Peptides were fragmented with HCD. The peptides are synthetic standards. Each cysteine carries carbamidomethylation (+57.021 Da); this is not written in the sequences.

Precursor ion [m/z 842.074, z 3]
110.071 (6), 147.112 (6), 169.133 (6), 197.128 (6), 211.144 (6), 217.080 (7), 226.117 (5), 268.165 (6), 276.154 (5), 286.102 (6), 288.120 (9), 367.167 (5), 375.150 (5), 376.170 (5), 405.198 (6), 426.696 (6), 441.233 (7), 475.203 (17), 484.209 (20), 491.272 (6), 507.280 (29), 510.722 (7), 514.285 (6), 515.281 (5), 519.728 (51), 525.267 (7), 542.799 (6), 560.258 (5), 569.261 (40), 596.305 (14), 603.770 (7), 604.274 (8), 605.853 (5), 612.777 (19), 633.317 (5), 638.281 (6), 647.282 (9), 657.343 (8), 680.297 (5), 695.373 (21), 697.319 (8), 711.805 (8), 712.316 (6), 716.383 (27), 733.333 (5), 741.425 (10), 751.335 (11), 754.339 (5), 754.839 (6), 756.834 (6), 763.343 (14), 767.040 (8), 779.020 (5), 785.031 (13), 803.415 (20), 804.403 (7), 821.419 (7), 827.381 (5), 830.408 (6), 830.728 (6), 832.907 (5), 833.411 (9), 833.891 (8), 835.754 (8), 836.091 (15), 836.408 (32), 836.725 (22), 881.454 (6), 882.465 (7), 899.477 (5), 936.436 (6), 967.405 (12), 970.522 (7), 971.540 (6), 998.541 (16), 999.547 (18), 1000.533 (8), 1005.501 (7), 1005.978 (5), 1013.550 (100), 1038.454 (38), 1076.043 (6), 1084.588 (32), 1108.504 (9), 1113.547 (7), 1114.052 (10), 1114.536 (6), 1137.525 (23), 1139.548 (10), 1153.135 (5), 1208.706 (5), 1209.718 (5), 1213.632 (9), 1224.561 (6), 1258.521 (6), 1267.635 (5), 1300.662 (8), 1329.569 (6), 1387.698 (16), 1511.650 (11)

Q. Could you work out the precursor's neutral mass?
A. 2523.200 Da. Working: subtract the proton mass 1.00728 from the m/z, then multiply by 3.

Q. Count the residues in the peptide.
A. The peptide has 25 residues.

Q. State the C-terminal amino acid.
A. Lysine [K].

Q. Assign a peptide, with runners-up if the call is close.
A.
- HPDASATATDAVSSEAPLSPTIEEK, 99%

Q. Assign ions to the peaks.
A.
imm. H: 110.071
y(1)+: 147.112
internal PL: 211.144
internal TD: 217.080
y(2)+: 276.154
internal ATD: 288.120
b(8)-H2O++: 367.167
internal SSEA: 375.150
b(8)++: 376.170
y(3)+: 405.198
b(9)++: 426.696
internal PTIE: 441.233
b(10)-H2O++: 475.203
b(10)++: 484.209
y(9)++: 507.280
b(11)-H2O++: 510.722
b(11)++: 519.728
y(10)++: 542.799
b(12)-H2O++: 560.258
b(12)++: 569.261
b(13)-H2O++: 603.770
b(13)-H2O++ isotope: 604.274
b(13)++: 612.777
b(14)-H2O++: 647.282
b(7)+: 680.297
b(15)-H2O++: 711.805
y(6)+: 716.383
b(8)-H2O+: 733.333
b(8)+: 751.335
y(7)+: 803.415
precursor-NH3+++: 836.408
y(8)-NH3+: 899.477
b(10)+: 967.405
y(9)+: 1013.550
b(11)+: 1038.454
y(10)+: 1084.588
b(12)+: 1137.525
y(11)+: 1213.632
b(13)+: 1224.561
y(12)+: 1300.662
y(13)+: 1387.698
b(16)+: 1511.650

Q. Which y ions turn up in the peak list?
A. y1, y2, y3, y6, y7, y9, y10, y11, y12 and y13.

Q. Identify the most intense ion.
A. Ion: y(9)+. m/z: 1013.550. Corresponds to the last 9 residues (PLSPTIEEK), charge 1+.